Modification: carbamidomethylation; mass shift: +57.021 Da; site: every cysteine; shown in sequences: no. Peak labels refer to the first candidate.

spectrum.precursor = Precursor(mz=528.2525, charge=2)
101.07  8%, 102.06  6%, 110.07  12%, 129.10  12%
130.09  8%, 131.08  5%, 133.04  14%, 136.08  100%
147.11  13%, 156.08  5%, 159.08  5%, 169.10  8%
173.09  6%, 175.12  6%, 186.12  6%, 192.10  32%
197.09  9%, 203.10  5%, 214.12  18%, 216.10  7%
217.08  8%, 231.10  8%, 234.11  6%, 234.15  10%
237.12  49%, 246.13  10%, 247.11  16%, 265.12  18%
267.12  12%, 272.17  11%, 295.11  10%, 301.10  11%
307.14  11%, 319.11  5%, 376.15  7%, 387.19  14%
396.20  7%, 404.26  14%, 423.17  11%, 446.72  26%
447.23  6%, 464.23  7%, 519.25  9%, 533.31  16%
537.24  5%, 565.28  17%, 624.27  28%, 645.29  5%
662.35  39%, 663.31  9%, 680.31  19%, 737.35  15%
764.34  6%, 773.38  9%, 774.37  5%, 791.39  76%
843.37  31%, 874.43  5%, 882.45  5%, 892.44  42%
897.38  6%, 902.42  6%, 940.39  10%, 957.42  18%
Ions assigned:
147.11,y1 +K
404.26,y3 +TR
533.31,y4 +E
662.35,y5 +E
791.39,y6 +E
396.20,y6^2
892.44,y7 +T
446.72,y7^2
265.12,b2 +YT
129.10,y1-H2O
130.09,y1-NH3
773.38,y6-H2O
774.37,y6-NH3
387.19,y6-H2O^2
874.43,y7-H2O
247.11,b2-H2O
376.15,b3-H2O
237.12,a2
519.25,precursor-H2O^2
203.10,int TE-CO
231.10,int TE
102.06,immonium E
136.08,immonium Y
Putative peptide: YTEEETRK (99%)
PTMs: none
Calculated mass: 1054.4931 Da
Mass error: -2.5 ppm
Share of listed intensity explained: 54%
Backbone bonds with an ion: 6 of 7
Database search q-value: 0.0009
Source protein: Desmoplakin spectrin-like domain-containing protein (LOC107050955, A0A8V0Y0I0)
Protein positions: 1611-1618
Protein's organism: Gallus gallus
Observed mass: 1054.490 Da
Peptide ends: one end was not made by the enzyme
Residues whose order the peaks leave open: T6-R7

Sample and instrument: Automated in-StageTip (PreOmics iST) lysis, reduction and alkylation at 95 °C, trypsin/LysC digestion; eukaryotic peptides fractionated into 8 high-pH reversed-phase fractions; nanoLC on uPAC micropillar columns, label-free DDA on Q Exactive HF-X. The sample: organism: Gallus gallus; fraction: high-pH fraction 7. enzyme=trypsin. The peptide ions were fragmented by HCD.